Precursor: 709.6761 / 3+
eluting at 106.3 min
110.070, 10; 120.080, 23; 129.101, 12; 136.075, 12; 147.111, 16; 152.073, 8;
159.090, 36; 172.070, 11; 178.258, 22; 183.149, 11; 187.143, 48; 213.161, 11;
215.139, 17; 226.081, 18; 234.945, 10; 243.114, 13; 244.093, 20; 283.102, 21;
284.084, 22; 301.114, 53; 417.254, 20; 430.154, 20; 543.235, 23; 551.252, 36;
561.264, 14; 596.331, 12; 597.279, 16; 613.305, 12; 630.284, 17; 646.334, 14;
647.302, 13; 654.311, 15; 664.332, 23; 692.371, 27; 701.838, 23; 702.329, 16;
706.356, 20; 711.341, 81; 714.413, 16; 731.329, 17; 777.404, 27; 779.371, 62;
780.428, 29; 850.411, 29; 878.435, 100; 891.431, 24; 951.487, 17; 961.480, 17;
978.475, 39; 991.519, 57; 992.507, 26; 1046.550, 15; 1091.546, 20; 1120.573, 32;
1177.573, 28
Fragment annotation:
* 147.111 = y1
* 706.356 = y6
* 777.404 = y7
* 891.431 = y8
* 978.475 = y9
* 1091.546 = y10
* 215.139 = b2
* 129.101 = y1-H2O
* 731.329 = b6-H2O
* 187.143 = a2
* 301.114 = internal NAD
* 120.080 = imm(F)
* 159.090 = imm(W)
Best candidate: TIEEFETWLSNADTETLK (confidence 90%)
Modified residues: none
Formula: C94H143N21O35
Calculated mass: 2126.0055 Da
Error: +0.4 ppm
Explained intensity: 26%
Bonds covered: 7 of 17
Precursor neutral mass: 2126.006 Da
Residues the ladder does not order: T1-I2, E3-W8, D13-L17

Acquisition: The proteins were cleaved with trypsin. Fragmentation was carried out by HCD.